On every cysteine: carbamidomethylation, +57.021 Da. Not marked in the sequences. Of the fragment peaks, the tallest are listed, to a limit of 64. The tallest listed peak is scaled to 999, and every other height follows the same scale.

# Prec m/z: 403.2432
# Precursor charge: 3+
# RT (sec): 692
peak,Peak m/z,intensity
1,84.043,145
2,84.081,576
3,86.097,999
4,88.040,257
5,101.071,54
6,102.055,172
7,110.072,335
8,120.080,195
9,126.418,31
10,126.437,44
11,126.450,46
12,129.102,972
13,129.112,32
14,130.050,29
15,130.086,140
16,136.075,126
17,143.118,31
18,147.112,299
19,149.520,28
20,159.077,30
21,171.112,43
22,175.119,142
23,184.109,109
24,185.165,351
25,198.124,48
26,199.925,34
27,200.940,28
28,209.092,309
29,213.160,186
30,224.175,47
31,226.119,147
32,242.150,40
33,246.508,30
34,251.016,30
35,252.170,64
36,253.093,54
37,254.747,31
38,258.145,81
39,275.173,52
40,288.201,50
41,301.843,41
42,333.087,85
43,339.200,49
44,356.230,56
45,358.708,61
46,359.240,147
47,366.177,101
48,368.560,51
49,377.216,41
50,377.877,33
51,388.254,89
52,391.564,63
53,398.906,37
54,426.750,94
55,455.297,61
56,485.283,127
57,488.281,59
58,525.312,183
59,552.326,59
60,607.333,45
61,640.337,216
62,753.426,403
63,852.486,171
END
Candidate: NKIVIN[Deamidated]HLQK, 99%
Molecular formula: C54H94N16O15
Monoisotopic mass: 1206.7085 Da
Intensity explained: 61%
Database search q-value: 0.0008
Source protein: T-complex protein 1 subunit theta (SMACR_01988, A0A8S8ZQT0)
Measured neutral mass: 1206.708 Da
Identified fragments: 86.097 = imm. L/I, 129.102 = y1-H2O, 84.081 = imm. K-NH3, 753.426 = y6, 110.072 = imm. H, 147.112 = y1, 640.337 = y5, 525.312 = y4, 852.486 = y7, 226.119 = b2-NH3, 84.043 = imm. Q-NH3, 130.086 = y1-NH3, 366.177 = internal IN[Deamidated]H, 426.750 = y7^2, 388.254 = y3, 258.145 = y2-NH3, 455.297 = b4, 356.230 = b3, 101.071 = imm. Q, 275.173 = y2, 339.200 = b3-NH3, 377.216 = y6^2

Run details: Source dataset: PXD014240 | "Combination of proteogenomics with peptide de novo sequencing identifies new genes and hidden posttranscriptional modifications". The sample was sourced from Sordaria macrospora. Conditions of this sample: strain: R19027 (wild type); genotype: wild type; genome: PRJNA391581; material: mycelium; time: 7 days; medium: BMM liquid medium; method: trypsin digestion, pH 8. Protein cleavage by trypsin.